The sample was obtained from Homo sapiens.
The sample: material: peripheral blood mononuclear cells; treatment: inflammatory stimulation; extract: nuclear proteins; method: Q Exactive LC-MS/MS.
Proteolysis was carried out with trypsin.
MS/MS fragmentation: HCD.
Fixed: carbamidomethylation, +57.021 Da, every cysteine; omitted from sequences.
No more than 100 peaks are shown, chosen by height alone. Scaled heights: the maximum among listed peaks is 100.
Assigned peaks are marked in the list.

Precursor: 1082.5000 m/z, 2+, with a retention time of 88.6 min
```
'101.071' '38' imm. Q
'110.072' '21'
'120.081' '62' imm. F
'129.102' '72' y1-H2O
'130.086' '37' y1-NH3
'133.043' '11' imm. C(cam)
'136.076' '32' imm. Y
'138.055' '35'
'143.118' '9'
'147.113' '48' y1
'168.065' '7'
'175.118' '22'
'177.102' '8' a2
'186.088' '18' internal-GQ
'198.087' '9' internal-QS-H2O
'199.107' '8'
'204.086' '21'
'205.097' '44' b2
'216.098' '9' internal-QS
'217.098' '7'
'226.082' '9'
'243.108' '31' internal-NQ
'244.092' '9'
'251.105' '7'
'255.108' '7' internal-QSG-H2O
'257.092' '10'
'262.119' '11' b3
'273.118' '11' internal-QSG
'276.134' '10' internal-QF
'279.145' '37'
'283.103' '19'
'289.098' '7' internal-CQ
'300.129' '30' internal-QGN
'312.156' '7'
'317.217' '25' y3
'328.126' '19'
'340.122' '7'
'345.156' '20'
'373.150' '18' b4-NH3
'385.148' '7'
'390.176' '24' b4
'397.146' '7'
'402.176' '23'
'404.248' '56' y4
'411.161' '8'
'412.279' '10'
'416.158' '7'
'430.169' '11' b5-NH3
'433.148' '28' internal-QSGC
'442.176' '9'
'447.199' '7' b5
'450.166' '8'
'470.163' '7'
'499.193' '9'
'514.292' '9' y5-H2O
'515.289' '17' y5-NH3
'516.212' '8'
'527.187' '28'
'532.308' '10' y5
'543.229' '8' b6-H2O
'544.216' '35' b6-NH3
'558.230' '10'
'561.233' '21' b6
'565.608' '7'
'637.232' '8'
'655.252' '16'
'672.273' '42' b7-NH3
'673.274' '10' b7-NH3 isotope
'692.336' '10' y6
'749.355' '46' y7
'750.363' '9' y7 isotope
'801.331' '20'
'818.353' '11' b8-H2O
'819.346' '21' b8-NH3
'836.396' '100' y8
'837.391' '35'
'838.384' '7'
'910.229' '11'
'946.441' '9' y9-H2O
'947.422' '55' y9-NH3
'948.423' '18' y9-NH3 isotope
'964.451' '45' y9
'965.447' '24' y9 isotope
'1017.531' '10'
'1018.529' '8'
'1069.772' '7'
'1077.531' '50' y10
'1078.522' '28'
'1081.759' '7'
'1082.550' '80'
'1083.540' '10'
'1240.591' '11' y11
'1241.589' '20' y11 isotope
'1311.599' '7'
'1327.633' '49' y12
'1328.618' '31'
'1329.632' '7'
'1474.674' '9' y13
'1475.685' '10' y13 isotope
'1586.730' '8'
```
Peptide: FGGQGNQFSYIQSGCQSGIK with an M+1 precursor
Est. probability: 0.90
Chemical formula: C93H139N27O31S
Calculated mass: 2161.9851 Da
Matched intensity: 65%
Bonds covered: 17 of 19
Species: Homo sapiens
Residues the ladder does not order: F1-G2, G18-I19